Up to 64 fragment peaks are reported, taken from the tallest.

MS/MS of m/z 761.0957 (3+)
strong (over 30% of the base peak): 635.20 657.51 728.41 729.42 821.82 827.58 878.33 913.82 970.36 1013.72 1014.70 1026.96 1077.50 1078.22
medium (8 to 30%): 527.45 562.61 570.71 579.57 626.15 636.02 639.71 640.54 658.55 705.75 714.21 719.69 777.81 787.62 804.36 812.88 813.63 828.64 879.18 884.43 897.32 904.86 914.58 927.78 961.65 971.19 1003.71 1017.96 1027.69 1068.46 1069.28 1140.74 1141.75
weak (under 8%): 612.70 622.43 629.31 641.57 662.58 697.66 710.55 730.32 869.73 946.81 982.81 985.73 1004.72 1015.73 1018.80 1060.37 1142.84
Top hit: KTLLALFTDHQWVAPAVATAK
Assignment confidence: 99%
Mods: none | Formula: C107H169N27O28 | Theoretical neutral mass: 2280.2630 Da | Precursor mass error: +1.0 ppm | Intensity explained: 59% | Backbone bonds with an ion: 16 of 20
Ions assigned: 527.45 is b5 | 622.43 is b6-H2O | 635.20 is b11++ | 640.54 is b6 | 641.57 is b6 isotope | 657.51 is y7 | 658.55 is y7 isotope | 697.66 is y13++ | 710.55 is y8-H2O | 777.81 is b13++ | 787.62 is b7 | 821.82 is y15++ | 827.58 is y9 | 828.64 is y9 isotope | 878.33 is y16++ | 897.32 is b16++ | 913.82 is y17++ | 946.81 is b17++ | 970.36 is y18++ | 985.73 is b9-H2O | 1003.71 is b9 | 1004.72 is b9 isotope | 1013.72 is y10 | 1014.70 is y10 isotope | 1026.96 is y19++ | 1068.46 is b20++ or y20-H2O++ | 1077.50 is y20++ | 1140.74 is b10

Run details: Digestion was done with trypsin. Fragments were measured at unit resolution, so match them within 0.5 m/z.